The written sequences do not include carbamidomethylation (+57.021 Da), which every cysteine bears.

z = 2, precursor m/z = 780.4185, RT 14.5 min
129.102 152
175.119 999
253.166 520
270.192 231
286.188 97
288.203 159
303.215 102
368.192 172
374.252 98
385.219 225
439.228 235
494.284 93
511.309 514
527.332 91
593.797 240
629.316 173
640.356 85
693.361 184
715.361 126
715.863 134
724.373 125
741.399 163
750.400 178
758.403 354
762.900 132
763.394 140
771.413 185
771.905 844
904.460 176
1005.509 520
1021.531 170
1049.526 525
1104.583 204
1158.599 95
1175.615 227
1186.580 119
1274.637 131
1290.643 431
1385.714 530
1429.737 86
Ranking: {"IRDAVTYTEHAKR": "confident, 99%"}
Theoretical neutral mass: 1558.8216 Da | Bond coverage: 11 of 12 | Organism: Homo sapiens | Observed mass: 1558.822 Da
Fragment assignments:
175.119  y1
303.215  y2
374.252  y3
511.309  y4
640.356  y5
741.399  y6
904.460  y7
1005.509  y8
1104.583  y9
1175.615  y10
1290.643  y11
270.192  b2
385.219  b3
1049.526  b9
1186.580  b10
593.797  b10²⁺
629.316  b11²⁺
1385.714  b12
693.361  b12²⁺
286.188  y2-NH3
494.284  y4-NH3
724.373  y6-NH3
1158.599  y10-NH3
715.361  y12-NH3²⁺
253.166  b2-NH3
368.192  b3-NH3
439.228  b4-NH3
1021.531  a9
771.413  precursor-H2O²⁺
771.905  precursor-NH3²⁺
715.863  y12-NH3²⁺ isotope

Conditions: Sample organism: Homo sapiens. Sample conditions: clinical group: histologically normal; time: fetal; material: ovary; extract: basic reversed-phase peptide fractionation; method: basic reversed-phase fractionation, LTQ Orbitrap Elite; fraction: 13. Dissociation method: HCD.